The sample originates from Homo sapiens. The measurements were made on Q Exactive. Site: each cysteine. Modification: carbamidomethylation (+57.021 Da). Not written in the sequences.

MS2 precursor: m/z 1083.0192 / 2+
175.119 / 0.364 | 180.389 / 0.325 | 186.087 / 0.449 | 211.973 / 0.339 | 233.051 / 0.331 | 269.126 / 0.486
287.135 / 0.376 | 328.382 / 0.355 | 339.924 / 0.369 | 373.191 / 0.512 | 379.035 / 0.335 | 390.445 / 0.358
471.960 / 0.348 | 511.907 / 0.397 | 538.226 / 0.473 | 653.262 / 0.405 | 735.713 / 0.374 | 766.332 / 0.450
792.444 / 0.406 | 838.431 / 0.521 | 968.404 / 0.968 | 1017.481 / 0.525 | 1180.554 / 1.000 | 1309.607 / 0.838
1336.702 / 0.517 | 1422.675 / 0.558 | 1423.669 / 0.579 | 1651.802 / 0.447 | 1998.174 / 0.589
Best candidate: GQTVEDLLEVLSDIDEM[+15.9949]SR
Posterior probability: 99%
Modifications: oxidation on M17; Elemental formula: C89H149N23O37S; Error: +1.5 ppm; Intensity explained: 57%; Protein match: Integrator complex subunit 1 (INTS1, Q8N201); Location: 2057-2075; Taxon: Homo sapiens; Precursor neutral mass: 2164.024 Da
Annotation: 1180.554 y(10), 968.404 y(8), 1309.607 y(11), 1423.669 y(12)+i, 1422.675 y(12), 1017.481 y(9)-CH4SO, 838.431 b(8)-H2O, 269.126 b(3)-H2O, 538.226 y(4), 766.332 y(6), 186.087 b(2), 653.262 y(5), 287.135 b(3), 175.119 y(1)